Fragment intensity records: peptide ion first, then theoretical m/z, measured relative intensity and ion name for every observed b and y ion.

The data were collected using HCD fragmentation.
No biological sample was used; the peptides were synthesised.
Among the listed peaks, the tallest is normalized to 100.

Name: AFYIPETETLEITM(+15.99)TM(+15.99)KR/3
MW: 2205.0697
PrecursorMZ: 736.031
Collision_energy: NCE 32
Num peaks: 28
175.1190 14 y1
219.1128 75 b2
303.2139 3 y2
382.1761 80 b3
450.2493 3 y3
456.7357 1 y7²⁺
495.2602 4 b4
521.2570 1 y8²⁺
551.2970 5 y4
577.7990 1 y9²⁺
592.3130 1 b5
628.3229 4 y10²⁺
692.8442 5 y11²⁺
698.3324 6 y5
721.3555 1 b6
743.3680 18 y12²⁺
799.3801 23 y6
807.8893 7 y13²⁺
856.4157 100 y14²⁺
912.4641 15 y7
912.9577 8 y15²⁺
994.4894 3 y16²⁺
1041.5067 21 y8
1154.5908 9 y9
1255.6384 8 y10
1384.6810 3 y11
1485.7288 4 y12
1711.8241 2 y14

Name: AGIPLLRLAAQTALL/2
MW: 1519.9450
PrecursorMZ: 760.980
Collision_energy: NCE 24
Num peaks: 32
132.1019 3 y1
242.1499 17 b3
245.1860 77 y2
316.2231 7 y3
339.2027 4 b4
417.2708 17 y4
452.2867 6 b5
453.3002 2 b9²⁺
488.8188 3 b10²⁺
545.3293 11 y5
552.8480 27 b11²⁺
565.3708 6 b6
603.3719 91 b12²⁺
616.3665 20 y6
638.8904 100 b13²⁺
640.4084 32 y12²⁺
687.4036 3 y7
695.4324 37 b14²⁺
696.9505 1 y13²⁺
721.4719 9 b7
800.4876 1 y8
834.5560 9 b8
905.5931 36 b9
956.5887 4 y9
976.6302 23 b10
1069.6729 3 y10
1104.6888 28 b11
1182.7568 1 y11
1205.7365 13 b12
1276.7736 50 b13
1279.8097 18 y12
1389.8577 2 b14

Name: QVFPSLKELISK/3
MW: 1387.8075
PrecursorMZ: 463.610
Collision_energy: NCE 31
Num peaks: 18
147.1128 15 y1
228.1343 4 b2
234.1448 35 y2
347.2289 8 y3
359.2289 6 y6²⁺
375.2027 1 b3
415.7709 3 y7²⁺
459.2870 16 y8²⁺
460.3130 9 y4
507.8133 100 y9²⁺
581.3475 31 y10²⁺
589.3555 23 y5
621.8583 1 b11²⁺
630.8817 1 y11²⁺
717.4505 18 y6
830.5346 9 y7
917.5666 15 y8
1014.6194 6 y9

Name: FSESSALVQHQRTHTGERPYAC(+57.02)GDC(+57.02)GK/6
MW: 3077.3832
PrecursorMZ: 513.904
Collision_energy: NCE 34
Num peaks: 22
147.1128 27 y1
204.1343 31 y2
235.1077 28 b2
240.0996 5 y4²⁺
348.6256 3 y6²⁺
364.1649 83 y3
451.1823 9 b4
479.1919 9 y4
536.2133 26 y5
543.7643 5 b10²⁺
622.2774 11 y16³⁺
664.9636 39 y17³⁺
685.2848 13 y12²⁺
696.2440 10 y6
710.6499 100 y18³⁺
735.8087 18 y13²⁺
753.3361 65 y19³⁺
771.3771 10 b20³⁺
786.3589 33 y20³⁺
824.0536 8 y21³⁺
848.3997 14 b22³⁺
1027.3972 5 y9

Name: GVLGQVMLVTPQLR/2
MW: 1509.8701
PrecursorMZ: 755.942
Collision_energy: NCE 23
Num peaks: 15
175.1190 28 y1
270.1812 8 b3
327.2027 100 b4
455.2613 16 b5
513.3143 47 y4
554.3297 34 b6
614.3621 60 y5
677.8974 15 y12²⁺
713.4304 49 y6
826.5145 46 y7
897.5226 35 b9
957.5550 68 y8
998.5703 20 b10
1056.6234 36 y9
1241.7035 7 y11

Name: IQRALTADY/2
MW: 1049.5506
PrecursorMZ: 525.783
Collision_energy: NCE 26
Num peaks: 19
182.0812 67 y1
242.1499 8 b2
291.6897 1 b5²⁺
297.1081 74 y2
342.2136 5 b6²⁺
368.1452 8 y3
377.7321 4 b7²⁺
398.2510 5 b3
435.2456 56 b8²⁺
469.1929 10 y4
469.2881 6 b4
582.2770 2 y5
582.3722 38 b5
653.3141 1 y6
683.4199 31 b6
754.4570 82 b7
809.4152 19 y7
869.4839 100 b8
937.4738 11 y8

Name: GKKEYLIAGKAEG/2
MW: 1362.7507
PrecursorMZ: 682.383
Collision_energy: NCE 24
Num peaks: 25
186.1237 27 b2
205.0819 3 y2
276.1190 6 y3
314.2187 11 b3
404.2140 6 y4
443.2613 19 b4
461.2354 26 y5
532.2725 45 y6
544.8268 29 b10²⁺
580.3453 51 b11²⁺
589.8244 43 y11²⁺
606.3246 16 b5
644.8666 100 b12²⁺
645.3566 66 y7
653.8719 6 y12²⁺
719.4086 25 b6
758.4407 18 y8
832.4927 34 b7
903.5298 24 b8
921.5040 20 y9
960.5513 7 b9
1050.5466 20 y10
1088.6462 10 b10
1159.6833 5 b11
1178.6416 13 y11

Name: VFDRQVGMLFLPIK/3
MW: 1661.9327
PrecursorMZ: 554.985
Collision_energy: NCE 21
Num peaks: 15
147.1128 18 y1
247.1441 25 b2
357.2496 18 y3
365.7467 19 y6²⁺
373.2032 17 b6²⁺
467.2342 25 b8²⁺
470.3337 16 y4
523.7762 17 b9²⁺
617.4021 79 y5
646.3307 20 b5
708.9052 100 y12²⁺
730.4861 60 y6
782.4395 86 y13²⁺
918.5481 62 y8
933.4611 25 b8

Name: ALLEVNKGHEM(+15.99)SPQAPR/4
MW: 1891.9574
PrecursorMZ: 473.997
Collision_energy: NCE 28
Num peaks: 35
136.5895 2 y2²⁺
172.1080 1 y3²⁺
175.1190 7 y1
185.1284 26 b2
272.1717 23 y2
284.6637 14 y5²⁺
298.2125 3 b3
343.2088 36 y3
401.6974 1 y7²⁺
427.2551 2 b4
442.5555 1 b12³⁺
456.5544 3 y12³⁺
466.2187 1 y8²⁺
471.2674 13 y4
489.5771 13 y13³⁺
532.5914 15 y14³⁺
534.7482 2 y9²⁺
546.2958 1 b10²⁺
563.2589 10 y10²⁺
568.3202 20 y5
570.2860 100 y15³⁺
607.9807 15 y16³⁺
619.8135 5 b11²⁺
627.3064 8 y11²⁺
655.3522 9 y6
663.3295 13 b12²⁺
684.3279 28 y12²⁺
711.8559 2 b13²⁺
733.8621 51 y13²⁺
775.8852 3 b14²⁺
798.3834 28 y14²⁺
802.3876 4 y7
854.9254 2 y15²⁺
931.4302 3 y8
1125.5106 3 y10